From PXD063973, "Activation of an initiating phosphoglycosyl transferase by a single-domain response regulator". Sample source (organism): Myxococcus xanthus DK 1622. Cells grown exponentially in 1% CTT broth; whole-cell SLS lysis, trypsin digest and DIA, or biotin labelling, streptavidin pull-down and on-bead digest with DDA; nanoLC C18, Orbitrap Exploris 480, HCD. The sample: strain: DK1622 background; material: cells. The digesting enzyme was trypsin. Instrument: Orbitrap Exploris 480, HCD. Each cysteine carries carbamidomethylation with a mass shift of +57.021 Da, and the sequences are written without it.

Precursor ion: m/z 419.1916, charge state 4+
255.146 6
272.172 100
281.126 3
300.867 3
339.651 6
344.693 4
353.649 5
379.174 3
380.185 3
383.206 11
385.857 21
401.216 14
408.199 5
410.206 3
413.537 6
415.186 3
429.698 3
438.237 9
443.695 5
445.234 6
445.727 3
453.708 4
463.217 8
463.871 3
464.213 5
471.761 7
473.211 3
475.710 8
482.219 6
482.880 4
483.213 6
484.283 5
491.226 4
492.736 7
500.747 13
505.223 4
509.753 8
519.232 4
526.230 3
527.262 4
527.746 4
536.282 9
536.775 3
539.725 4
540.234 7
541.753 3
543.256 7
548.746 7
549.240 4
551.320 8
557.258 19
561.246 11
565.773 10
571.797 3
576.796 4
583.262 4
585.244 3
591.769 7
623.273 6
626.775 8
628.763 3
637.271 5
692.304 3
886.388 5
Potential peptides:
#1 NLGHYRGEGECEPR - 0.99
Chemical formula: C68H104N24O24S; Theoretical neutral mass: 1672.7376 Da; Error: -0.2 ppm; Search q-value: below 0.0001; Protein match: Lipoprotein (MXAN_7333, Q1CVX7); Position in protein: 271-284; Taxon: Myxococcus xanthus; Precursor neutral mass: 1672.737 Da
Fragment matches:
255.146	y2-NH3
272.172	y2
281.126	y4²⁺
383.206	y3-H2O
401.216	y3
463.871	y11³⁺
482.880	y12³⁺
483.213	y12³⁺ isotope
492.736	b9²⁺
548.746	b10-NH3²⁺
557.258	b10²⁺
561.246	y4
626.775	y10²⁺
628.763	b11-NH3²⁺
637.271	b11²⁺